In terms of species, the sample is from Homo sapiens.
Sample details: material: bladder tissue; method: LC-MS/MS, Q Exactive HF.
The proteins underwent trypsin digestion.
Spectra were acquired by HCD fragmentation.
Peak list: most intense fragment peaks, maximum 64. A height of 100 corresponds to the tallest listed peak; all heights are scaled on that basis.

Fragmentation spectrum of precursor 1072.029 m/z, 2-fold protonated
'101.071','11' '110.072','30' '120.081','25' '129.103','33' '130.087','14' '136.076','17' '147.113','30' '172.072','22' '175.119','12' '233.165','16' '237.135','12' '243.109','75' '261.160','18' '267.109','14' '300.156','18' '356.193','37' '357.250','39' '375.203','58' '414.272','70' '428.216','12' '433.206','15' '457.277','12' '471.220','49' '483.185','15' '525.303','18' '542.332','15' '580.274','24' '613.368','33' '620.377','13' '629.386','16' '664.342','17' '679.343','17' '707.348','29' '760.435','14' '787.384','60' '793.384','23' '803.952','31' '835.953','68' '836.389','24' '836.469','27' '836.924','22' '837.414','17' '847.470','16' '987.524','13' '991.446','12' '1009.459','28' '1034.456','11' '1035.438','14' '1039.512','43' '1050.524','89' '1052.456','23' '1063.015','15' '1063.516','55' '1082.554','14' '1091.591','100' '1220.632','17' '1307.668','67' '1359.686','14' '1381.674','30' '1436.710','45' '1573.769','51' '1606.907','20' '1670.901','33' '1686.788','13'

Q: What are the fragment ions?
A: 1091.591 [y10] | 243.109 [b3] | 414.272 [y4] | 1307.668 [y12] | 787.384 [y14++] | 1063.516 [prec-NH3++] | 1573.769 [y14] | 471.220 [b5] | 1436.710 [y13] | 357.250 [y3] | 356.193 [b4] | 129.103 [y1-H2O] | 613.368 [y6] | 110.072 [immonium H] | 147.113 [y1] | 707.348 [b7] | 120.081 [immonium F] | 836.389 [b8] | 1052.456 [b10] | 836.924 [y15++] | 172.072 [b2] | 300.156 [int ALD] | 525.303 [y5-NH3] | 1220.632 [y11] | 847.470 [y8] | 1063.015 [prec-H2O++] | 483.185 [int HESE] | 542.332 [y5] | 130.087 [y1-NH3] | 267.109 [int HE] | 760.435 [y7] | 237.135 [int VH] | 101.071 [immonium Q] | 1034.456 [b10-H2O]

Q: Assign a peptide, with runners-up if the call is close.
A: [Carbamyl]-GAALDVHESEPFSFAQGPLK
Probability correct: 99%

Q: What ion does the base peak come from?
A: m/z 1091.591 represents y10, namely the last 10 residues (PFSFAQGPLK), charge 1+.